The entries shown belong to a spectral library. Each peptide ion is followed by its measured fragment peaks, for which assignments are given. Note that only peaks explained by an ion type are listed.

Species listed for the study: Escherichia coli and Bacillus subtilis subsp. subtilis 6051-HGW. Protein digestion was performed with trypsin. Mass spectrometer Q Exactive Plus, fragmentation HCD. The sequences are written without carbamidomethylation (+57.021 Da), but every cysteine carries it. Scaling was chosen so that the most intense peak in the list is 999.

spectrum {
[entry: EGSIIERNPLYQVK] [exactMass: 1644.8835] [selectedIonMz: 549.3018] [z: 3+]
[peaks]
- (129.102;750) y(1)-H2O
- (130.086;324) y(1)-NH3
- (136.075;496) imm Y
- (147.113;664) y(1)
- (169.060;118) b(2)-H2O
- (173.128;533) internal SI-CO
- (183.113;104) internal SI-H2O
- (201.124;499) internal SI
- (246.182;133) y(2)
- (292.128;159) internal YQ
- (369.177;491) b(4)-H2O
- (509.298;171) y(8)++
- (513.279;113) internal IERN
- (537.307;517) y(4)
- (565.304;140) y(9)-NH3++
- (573.819;713) y(9)++
- (630.359;999) y(10)++
- (747.445;132) y(6)
- (881.453;461) b(8)-H2O
}
Match confidence: 99%

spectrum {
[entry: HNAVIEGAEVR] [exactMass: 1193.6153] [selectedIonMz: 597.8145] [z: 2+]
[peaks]
- (110.072;999) imm H
- (252.110;332) b(2)
- (274.188;86) y(2)
- (285.154;95) internal NAV
- (422.215;102) b(4)
- (660.332;106) y(6)
- (773.412;186) y(7)
- (872.485;139) y(8)
- (943.519;335) y(9)
}
Match confidence: 99%

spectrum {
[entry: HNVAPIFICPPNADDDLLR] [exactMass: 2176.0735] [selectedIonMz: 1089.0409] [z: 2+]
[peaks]
- (175.118;128) y(1)
- (186.124;120) internal NV-CO
- (214.118;188) internal NV
- (224.115;36) a(2)
- (234.098;33) b(2)-H2O
- (235.082;85) b(2)-NH3
- (252.109;705) b(2)
- (323.180;29) a(3)
- (333.166;358) b(3)-H2O
- (351.177;492) b(3)
- (358.212;39) internal PIF
- (394.219;87) a(4)
- (401.286;170) y(3)
- (405.189;58) b(4)-NH3
- (422.214;882) b(4)
- (516.315;150) y(4)
- (631.338;177) y(5)
- (632.350;214) b(6)
- (779.419;112) b(7)
- (817.400;32) y(7)
- (892.503;197) b(8)
- (1028.493;66) y(9)
- (1052.534;206) b(9)
- (1080.524;132) prec-NH3++
- (1108.517;30) y(10)-NH3
- (1125.552;600) y(10)
- (1268.564;38) y(11)-NH3
- (1285.580;383) y(11)
- (1398.672;226) y(12)
- (1545.732;254) y(13)
- (1658.818;29) y(14)
- (1755.872;999) y(15)
- (1826.893;300) y(16)
}
Match confidence: 99%

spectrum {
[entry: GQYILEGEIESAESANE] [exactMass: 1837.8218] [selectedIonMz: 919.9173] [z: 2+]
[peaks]
- (148.060;144) y(1)
- (169.061;147) b(2)-NH3
- (186.087;570) b(2)
- (187.071;80) internal EG
- (245.076;579) y(2)-NH3
- (262.103;760) y(2)
- (270.109;97) internal ESA-H2O
- (288.120;92) internal ESA
- (316.116;100) y(3)-NH3
- (349.149;999) b(3)
- (403.146;109) y(4)-NH3
- (420.174;107) y(4)
- (434.241;111) a(4)
- (462.236;145) b(4)
- (519.278;80) internal YILE
- (575.318;102) b(5)
- (704.368;151) b(6)
- (890.429;112) b(8)
}
Match confidence: 99%